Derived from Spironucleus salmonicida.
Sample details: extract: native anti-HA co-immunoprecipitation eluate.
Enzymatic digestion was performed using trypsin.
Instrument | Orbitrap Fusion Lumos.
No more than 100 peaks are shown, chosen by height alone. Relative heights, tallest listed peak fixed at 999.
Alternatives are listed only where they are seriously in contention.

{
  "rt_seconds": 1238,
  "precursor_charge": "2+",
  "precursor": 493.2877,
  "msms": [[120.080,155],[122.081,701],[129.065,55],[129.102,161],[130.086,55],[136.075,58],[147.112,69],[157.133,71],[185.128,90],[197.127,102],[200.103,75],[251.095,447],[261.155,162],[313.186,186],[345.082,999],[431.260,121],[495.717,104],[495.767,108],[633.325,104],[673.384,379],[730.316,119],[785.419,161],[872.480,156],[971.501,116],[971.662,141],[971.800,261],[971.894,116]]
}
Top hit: IAQIEGLNK
Match confidence: firm, 99%
Modified residues: none
Elemental formula: C43H76N12O14
Theoretical neutral mass: 984.5604 Da
Precursor error: +0.5 ppm
Matched intensity: 27%
Cleavages seen: 6 of 8
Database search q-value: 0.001
Protein match: U2 small nuclear ribonucleoprotein A (SS50377_13074, V6LRM9)
Position in protein: 55-63
Protein's organism: Spironucleus salmonicida
Precursor neutral mass: 984.561 Da
Marked peaks: 129.102 = y1-H2O | 130.086 = y1-NH3 | 147.112 = y1 | 157.133 = a2 | 185.128 = b2 | 261.155 = y2 | 313.186 = b3 | 431.260 = y4 | 673.384 = y6 | 872.480 = y8